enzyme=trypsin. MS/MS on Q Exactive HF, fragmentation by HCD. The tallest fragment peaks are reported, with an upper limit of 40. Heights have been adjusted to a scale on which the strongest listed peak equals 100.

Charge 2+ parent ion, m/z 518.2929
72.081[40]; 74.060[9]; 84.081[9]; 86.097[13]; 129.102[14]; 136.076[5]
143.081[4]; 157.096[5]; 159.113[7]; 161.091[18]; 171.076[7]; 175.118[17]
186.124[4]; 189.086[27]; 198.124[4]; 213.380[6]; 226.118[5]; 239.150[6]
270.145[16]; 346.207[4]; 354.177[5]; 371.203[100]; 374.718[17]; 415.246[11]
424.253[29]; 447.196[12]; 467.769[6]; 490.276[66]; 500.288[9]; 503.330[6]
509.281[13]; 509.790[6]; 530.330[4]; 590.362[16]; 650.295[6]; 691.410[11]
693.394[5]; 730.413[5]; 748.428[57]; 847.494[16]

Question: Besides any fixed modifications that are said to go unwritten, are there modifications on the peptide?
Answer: No, there is none to report.

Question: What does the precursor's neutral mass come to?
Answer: 1034.571 Da, calculated as (m/z − 1.00728) × 2.

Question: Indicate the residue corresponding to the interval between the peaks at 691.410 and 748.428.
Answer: A difference of 57.018 is observed; it matches glycine (G), residue mass 57.021.

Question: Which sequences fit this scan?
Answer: TSVGTSSIKR (confidence 0.99)

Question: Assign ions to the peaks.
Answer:
Imm-V: 72.08
a1: 74.06
Imm-K-NH3: 84.08
Imm-L/I: 86.10
internal VG-CO: 129.10
internal VG: 157.10
a2: 161.09
b2-H2O: 171.08
y1: 175.12
b2: 189.09
b3-H2O: 270.15
y6^2: 346.21
y7^2: 374.72
y8-H2O^2: 415.25
y8^2: 424.25
y9^2: 467.77
y4: 503.33
precursor-H2O^2: 509.28
y5: 590.36
y6: 691.41
y7-H2O: 730.41
y7: 748.43
y8: 847.49

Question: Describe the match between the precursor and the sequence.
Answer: With a calculated m/z of 518.2933, the error comes to -0.7 ppm.

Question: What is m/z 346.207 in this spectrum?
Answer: m/z: 346.207 | Ion: y6^2 | Description: the last 6 residues (TSSIKR), charge 2+